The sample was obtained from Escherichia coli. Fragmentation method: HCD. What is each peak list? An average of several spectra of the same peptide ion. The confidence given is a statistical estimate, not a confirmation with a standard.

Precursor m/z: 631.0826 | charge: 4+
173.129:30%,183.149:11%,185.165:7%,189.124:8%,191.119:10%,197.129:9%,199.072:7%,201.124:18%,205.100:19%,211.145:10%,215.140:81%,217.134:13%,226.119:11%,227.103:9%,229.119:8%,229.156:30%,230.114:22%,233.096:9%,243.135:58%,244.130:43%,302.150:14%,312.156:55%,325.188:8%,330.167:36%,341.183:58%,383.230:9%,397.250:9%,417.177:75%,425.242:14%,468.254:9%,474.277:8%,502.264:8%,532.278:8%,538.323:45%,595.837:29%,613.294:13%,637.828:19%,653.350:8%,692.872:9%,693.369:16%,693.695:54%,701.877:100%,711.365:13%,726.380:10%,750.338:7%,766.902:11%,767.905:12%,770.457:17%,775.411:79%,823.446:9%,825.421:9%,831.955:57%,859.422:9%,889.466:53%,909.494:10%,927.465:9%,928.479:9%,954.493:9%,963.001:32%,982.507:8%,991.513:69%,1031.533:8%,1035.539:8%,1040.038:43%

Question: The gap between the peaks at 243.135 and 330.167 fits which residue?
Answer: Here the gap is 87.032, a match for serine (S) with its residue mass of 87.032.

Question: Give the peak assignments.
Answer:
538.323 → y8^2
595.837 → y9^2
653.350 → y10^2
701.877 → y11^2
468.254 → y11^3
775.411 → y12^2
831.955 → y13^2
889.466 → y14^2
963.001 → y15^2
991.513 → y16^2
1040.038 → y17^2
693.695 → y17^3
243.135 → b2
330.167 → b3
859.422 → b8
692.872 → y11-H2O^2
693.369 → y11-NH3^2
766.902 → y12-NH3^2
823.446 → y13-NH3^2
982.507 → y16-H2O^2
1031.533 → y17-NH3^2
312.156 → b3-H2O
425.242 → b4-H2O
726.380 → b7-H2O
954.493 → b9-H2O
215.140 → a2
173.129 → int SI-CO
183.149 → int IP-CO
201.124 → int SI
205.100 → int GF
211.145 → int IP
229.119 → int DI
302.150 → int PGF
417.177 → int PGFD

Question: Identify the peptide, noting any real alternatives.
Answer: LESIPGFDIFPDDNRFREIIK - 0.99